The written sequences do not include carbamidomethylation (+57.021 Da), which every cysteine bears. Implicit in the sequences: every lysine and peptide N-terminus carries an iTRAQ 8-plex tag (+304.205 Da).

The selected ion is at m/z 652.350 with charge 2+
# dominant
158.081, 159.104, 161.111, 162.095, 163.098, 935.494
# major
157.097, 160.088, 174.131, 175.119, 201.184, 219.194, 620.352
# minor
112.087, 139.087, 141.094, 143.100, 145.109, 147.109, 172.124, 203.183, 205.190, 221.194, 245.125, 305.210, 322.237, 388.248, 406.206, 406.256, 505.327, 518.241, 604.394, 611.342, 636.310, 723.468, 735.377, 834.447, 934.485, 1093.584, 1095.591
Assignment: TVVFM[Oxidation]GSSR 0.90
Mods: oxidation on M5
Molecular formula: C49[13C]7H94N15[15N]O17S
Matched intensity: 22%
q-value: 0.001
Protein: NADPH-dependent FMN reductase-like domain-containing protein (PTTT1_LOCUS40411, A0A8J9SDT2)
Location: 74-82
Order taken from the database: F4-M5, G6-S8
Peak annotations:
112.087	immonium R-NH3
175.119	y1+
245.125	y2-NH3+
305.210	whole tag
406.206	y4+
406.256	b1+
505.327	b2+
604.394	b3+
620.352	prec-CH4SO++
636.310	y6-CH4SO+
735.377	y7-CH4SO+
834.447	y8-CH4SO+

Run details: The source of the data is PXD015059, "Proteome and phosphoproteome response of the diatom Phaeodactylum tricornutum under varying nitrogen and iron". The sample originates from Phaeodactylum tricornutum. Sample conditions: material: cells. Cleavage enzyme: trypsin. The peptides were measured on LTQ Orbitrap Velos.